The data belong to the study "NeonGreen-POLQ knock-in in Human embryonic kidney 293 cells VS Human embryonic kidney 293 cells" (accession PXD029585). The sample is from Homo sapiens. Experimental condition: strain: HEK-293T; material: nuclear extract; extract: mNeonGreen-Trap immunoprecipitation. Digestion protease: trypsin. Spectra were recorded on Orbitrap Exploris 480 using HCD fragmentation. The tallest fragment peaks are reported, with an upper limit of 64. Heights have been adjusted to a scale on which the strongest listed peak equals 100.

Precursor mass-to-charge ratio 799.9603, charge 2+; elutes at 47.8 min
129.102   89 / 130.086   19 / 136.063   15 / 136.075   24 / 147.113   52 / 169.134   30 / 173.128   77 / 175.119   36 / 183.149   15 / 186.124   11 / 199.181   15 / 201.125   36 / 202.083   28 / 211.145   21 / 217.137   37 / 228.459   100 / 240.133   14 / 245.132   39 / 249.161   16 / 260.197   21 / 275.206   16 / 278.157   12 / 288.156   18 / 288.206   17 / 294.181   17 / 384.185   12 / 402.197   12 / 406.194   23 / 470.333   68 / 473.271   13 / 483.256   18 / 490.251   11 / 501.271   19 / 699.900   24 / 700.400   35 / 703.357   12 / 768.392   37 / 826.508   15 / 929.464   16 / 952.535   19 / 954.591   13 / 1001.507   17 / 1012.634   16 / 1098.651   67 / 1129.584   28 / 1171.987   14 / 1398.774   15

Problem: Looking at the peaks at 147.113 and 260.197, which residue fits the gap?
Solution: The two peaks differ by 113.084; this matches leucine or isoleucine (L/I), residue mass 113.084.

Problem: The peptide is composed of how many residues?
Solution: It contains 15 residues.

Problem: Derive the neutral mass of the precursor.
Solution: 1597.906 Da, from (m/z − 1.00728) × 2.

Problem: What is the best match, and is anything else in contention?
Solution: SISNVSGKDIQPLIK, probability 0.99

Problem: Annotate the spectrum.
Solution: y1 at 147.113, y2 at 260.197, y4 at 470.333, y7 at 826.508, y8 at 954.591, y10 at 1098.651, y13 at 1398.774, y13++ at 699.900, b2 at 201.125, b3 at 288.156, b4 at 402.197, b5 at 501.271, b11 at 1129.584, y1-H2O at 129.102, y1-NH3 at 130.086, b4-H2O at 384.185, b5-H2O at 483.256, a2 at 173.128, a5 at 473.271, int PL-CO at 183.149, int GK at 186.124, int SN at 202.083, int PL at 211.145, y13++ isotope at 700.400

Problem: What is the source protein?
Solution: Transcription initiation factor TFIID subunit 2 (TAF2, Q6P1X5), residues 506 to 520.

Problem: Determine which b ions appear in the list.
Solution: b2, b3, b4, b5 and b11.

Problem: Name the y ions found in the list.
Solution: y1, y2, y4, y7, y8, y10 and y13.